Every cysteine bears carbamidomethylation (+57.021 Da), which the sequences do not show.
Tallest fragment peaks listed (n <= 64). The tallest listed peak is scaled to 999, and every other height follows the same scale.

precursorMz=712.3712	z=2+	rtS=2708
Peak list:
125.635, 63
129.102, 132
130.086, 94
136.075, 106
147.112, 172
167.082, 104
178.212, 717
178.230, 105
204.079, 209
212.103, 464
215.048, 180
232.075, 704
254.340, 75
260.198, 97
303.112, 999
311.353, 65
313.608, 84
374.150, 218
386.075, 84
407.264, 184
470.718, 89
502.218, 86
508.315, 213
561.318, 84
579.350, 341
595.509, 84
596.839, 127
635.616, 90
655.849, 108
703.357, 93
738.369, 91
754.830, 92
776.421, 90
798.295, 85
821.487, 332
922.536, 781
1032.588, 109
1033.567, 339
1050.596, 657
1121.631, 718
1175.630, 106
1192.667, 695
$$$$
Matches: {"ACAAQTK(gg)ATFLK": 0.99}
PTMs: a diglycine remnant of ubiquitin on K7
Monoisotopic mass: 1422.7289 Da
Bond coverage: 10 of 11
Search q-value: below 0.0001
From protein: 26S proteasome regulatory subunit 6A (PSMC3, P17980)
Location: 239-250
Species: Homo sapiens
Identified fragments: y1-H2O 129.102, y1-NH3 130.086, y1 147.112, a2 204.079, b2 232.075, y2 260.198, b3 303.112, b4 374.150, y3 407.264, y4 508.315, y9++ 561.318, y5 579.350, y10++ 596.839, prec-H2O++ 703.357, y6 821.487, y7 922.536, y8-H2O 1032.588, y8-NH3 1033.567, y8 1050.596, y9 1121.631, y10-NH3 1175.630, y10 1192.667

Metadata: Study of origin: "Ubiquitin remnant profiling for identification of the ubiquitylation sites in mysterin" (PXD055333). Source species: Homo sapiens. Sample conditions: strain: HEK293T; material: cells; genotype: mysterin RING finger and RZ finger mutant (H4014N/H4509A) overexpression; extract: K-ε-GG ubiquitin remnant peptide enrichment. Proteins were proteolysed with trypsin. How were the spectra acquired? On Orbitrap Fusion Lumos, using HCD.